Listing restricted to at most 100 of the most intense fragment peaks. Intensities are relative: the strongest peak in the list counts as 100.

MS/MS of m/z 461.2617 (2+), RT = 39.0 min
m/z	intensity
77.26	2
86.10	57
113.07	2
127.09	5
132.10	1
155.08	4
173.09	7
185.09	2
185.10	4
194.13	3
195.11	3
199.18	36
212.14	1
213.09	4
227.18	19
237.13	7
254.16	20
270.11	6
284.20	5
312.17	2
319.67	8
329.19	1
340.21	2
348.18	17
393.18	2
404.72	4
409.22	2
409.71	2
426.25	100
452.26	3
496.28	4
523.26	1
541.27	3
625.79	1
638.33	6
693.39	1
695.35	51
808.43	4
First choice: LLGPDPRPG
Confidence: firm
Could also be: none in contention
Modifications: none; Theoretical neutral mass: 920.5080 Da; Mass error: +1.0 ppm; Cleavages seen: 7 of 8; Protein match: LEM domain-containing protein 2 (LEMD2, Q8NC56); Observed mass: 920.509 Da
Matched peaks: 173.09 y2 | 329.19 y3 | 426.25 y4 | 541.27 y5 | 638.33 y6 | 319.67 y6++ | 695.35 y7 | 348.18 y7++ | 808.43 y8 | 404.72 y8++ | 227.18 b2 | 284.20 b3 | 496.28 b5 | 155.08 y2-H2O | 312.17 y3-NH3 | 409.22 y4-NH3 | 523.26 y5-H2O | 199.18 a2 | 452.26 precursor-H2O++ | 185.09 internal PD-CO | 213.09 internal PD | 254.16 internal PR | 270.11 internal GPD | 86.10 imm(L/I)

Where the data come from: Sample organism: Homo sapiens. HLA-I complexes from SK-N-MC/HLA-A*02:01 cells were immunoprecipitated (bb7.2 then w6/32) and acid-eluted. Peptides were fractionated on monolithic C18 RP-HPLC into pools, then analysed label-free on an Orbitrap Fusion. Conditions of this sample: run type: fraction series; strain: SK-N-MC expressing HLA-A*02:01; material: cells; health: Ewing sarcoma; treatment: interferon gamma; dose: 100 IU/mL; time: 24 h; extract: HLA class I peptides (bb7.2 immunoprecipitation); fraction: 2. Peptides analyzed as is, no protease digest. MS/MS on Orbitrap Fusion, fragmentation by HCD.